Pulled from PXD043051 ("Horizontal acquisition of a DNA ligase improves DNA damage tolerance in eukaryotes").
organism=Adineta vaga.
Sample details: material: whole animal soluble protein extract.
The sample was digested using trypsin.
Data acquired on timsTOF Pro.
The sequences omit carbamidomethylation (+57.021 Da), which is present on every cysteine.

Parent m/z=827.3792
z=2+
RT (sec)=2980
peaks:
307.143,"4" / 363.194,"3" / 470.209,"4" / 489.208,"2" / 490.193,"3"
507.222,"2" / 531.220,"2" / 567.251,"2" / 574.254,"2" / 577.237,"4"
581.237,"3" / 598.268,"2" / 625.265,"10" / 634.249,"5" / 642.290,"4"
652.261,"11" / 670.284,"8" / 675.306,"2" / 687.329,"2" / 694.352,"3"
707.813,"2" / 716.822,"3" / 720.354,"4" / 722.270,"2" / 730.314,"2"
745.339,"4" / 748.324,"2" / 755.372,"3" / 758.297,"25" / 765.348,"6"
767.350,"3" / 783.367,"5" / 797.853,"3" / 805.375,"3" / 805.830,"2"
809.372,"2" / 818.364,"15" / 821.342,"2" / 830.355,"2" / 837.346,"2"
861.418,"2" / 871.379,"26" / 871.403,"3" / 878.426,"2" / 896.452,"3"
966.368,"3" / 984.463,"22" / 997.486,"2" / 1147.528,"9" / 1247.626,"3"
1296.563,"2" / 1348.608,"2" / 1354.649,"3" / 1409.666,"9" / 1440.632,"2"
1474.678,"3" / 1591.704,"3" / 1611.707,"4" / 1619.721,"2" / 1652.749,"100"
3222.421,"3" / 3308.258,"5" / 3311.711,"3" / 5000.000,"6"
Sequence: FGTSNYIICQYCK
Probability: 99%
Formula: C73H108N18O22S2
Precursor mass error: +6.7 ppm
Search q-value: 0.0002
Protein: RBR-type E3 ubiquitin transferase (B3G3Y7)
Neutral mass: 1652.744 Da
Order not shown by the fragments: F1-T3, S4-N5, C12-K13
Peak annotations:
307.143 y2
470.209 y3
489.208 b5-H2O
490.193 b5-NH3
507.222 b5
581.237 y4-NH3
598.268 y4
642.290 a6
670.284 b6
716.822 y11-NH3^2
755.372 a7
758.297 y5
765.348 b7-H2O
783.367 b7
818.364 p-H2O^2
871.379 y6
896.452 b8
984.463 y7
1147.528 y8
1348.608 y10